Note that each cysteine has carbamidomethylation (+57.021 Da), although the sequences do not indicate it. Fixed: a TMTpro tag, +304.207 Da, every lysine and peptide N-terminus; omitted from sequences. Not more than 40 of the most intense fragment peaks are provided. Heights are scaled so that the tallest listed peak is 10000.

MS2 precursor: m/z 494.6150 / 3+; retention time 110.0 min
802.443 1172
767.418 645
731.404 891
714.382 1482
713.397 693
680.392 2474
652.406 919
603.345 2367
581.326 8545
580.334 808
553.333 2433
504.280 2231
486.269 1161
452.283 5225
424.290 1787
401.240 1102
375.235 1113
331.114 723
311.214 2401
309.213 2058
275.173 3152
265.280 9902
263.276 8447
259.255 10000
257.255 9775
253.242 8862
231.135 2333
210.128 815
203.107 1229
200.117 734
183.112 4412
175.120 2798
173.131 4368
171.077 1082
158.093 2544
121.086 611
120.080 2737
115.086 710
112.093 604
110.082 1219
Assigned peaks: {"175.120": "y1", "375.235": "y3", "504.280": "y4", "603.345": "y5", "731.404": "y6", "802.443": "y7", "452.283": "b1", "581.326": "b2", "680.392": "b3", "158.093": "y1-NH3", "486.269": "y4-H2O", "713.397": "y6-H2O", "714.382": "y6-NH3", "424.290": "a1", "553.333": "a2", "120.080": "immonium F"}
Peptide call: FEVAQVESLR
Est. probability: 99%
Theoretical neutral mass: 1480.8210 Da | Precursor mass error: +1.4 ppm | Explained intensity: 34% | Bonds covered: 8 of 9 | Order not fixed by the main ion series: S8-L9

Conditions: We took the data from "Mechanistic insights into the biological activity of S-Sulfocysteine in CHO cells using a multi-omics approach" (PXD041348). Species of origin: Cricetulus griseus. The study examines how S-sulfocysteine, a cysteine derivative used in feeds, is taken up and metabolized by antibody-producing CHO-K1 GS cells during a fed-batch process. Cells fed cysteine or S-sulfocysteine were sampled over culture days for metabolomics and TMT-based proteomics. These runs are high-pH fractions of one TMT-multiplexed day-10 proteome sample. Sample details: run type: fraction series; strain: CHO-K1 GS; material: cells; extract: tryptic peptides, high pH reversed-phase fraction; fraction: fraction 2. Protein digestion was performed with trypsin. Run on timsTOF Pro.